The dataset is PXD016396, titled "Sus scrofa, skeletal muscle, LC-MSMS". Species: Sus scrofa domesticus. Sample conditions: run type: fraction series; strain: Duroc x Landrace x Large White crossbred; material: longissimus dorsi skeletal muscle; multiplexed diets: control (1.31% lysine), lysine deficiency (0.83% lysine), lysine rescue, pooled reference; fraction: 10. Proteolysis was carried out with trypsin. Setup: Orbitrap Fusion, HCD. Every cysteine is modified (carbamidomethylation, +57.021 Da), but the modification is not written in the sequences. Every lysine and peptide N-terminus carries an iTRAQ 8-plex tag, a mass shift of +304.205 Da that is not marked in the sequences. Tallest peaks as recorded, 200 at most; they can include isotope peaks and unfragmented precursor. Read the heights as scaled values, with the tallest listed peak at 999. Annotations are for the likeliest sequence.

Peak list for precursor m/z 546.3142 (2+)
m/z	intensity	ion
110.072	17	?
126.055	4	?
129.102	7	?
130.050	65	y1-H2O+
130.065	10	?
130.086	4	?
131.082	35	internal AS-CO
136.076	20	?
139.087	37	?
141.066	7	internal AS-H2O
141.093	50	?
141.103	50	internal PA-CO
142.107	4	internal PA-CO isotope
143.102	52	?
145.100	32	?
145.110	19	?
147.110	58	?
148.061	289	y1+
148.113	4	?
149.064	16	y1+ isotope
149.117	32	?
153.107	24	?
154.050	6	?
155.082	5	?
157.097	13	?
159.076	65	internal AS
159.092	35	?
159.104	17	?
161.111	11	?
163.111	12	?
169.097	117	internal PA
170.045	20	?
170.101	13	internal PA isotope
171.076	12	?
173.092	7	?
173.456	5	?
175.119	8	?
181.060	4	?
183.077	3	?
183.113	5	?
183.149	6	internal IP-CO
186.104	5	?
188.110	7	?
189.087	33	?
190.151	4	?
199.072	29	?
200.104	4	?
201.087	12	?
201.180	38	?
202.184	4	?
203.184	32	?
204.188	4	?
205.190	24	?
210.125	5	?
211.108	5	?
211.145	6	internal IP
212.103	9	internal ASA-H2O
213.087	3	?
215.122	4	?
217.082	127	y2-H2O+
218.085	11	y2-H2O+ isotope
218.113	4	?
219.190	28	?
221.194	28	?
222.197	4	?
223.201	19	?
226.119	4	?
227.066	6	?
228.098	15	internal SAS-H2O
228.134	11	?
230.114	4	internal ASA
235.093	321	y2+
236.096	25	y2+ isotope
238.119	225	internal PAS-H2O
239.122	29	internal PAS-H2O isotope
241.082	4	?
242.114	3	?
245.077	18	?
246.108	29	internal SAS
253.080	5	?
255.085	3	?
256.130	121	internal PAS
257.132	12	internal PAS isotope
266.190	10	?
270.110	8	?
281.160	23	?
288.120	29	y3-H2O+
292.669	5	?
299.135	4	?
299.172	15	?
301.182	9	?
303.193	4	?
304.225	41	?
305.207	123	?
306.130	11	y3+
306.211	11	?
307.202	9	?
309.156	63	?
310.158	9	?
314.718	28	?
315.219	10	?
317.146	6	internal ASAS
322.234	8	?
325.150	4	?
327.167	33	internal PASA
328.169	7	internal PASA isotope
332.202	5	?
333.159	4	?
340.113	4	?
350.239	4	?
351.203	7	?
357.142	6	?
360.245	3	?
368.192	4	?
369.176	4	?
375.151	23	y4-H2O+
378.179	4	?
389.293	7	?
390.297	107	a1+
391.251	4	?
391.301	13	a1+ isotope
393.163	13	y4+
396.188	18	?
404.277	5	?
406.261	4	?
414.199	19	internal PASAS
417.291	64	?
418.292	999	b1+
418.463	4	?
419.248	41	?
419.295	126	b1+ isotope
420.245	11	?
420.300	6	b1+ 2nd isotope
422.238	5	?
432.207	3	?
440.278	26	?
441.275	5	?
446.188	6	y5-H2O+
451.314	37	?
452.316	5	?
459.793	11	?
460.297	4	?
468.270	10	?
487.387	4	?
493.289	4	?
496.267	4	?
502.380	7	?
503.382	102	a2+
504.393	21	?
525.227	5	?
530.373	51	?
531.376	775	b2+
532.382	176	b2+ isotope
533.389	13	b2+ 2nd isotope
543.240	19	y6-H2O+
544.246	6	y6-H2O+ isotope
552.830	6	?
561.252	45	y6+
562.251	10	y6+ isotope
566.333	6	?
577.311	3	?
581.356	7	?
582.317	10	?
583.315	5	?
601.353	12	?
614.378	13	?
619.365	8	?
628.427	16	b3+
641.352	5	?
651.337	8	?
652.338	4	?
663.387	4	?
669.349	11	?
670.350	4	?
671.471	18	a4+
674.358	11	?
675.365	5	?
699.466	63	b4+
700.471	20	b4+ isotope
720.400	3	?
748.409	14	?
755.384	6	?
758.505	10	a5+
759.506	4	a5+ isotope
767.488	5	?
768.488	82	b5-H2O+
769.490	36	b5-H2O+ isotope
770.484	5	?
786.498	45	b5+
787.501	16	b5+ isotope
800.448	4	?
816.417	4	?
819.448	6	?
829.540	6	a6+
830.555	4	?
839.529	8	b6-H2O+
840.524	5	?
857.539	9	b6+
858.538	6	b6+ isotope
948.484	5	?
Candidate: LIPASASE
Confidence: confident
Other candidates: nothing close
Modified residues: only the fixed ones
Chemical formula: C41[13C]7H82N11[15N]O16
Mass error: -3.5 ppm
Matched intensity: 71%
Cleavages seen: 7 of 7
Measured neutral mass: 1090.614 Da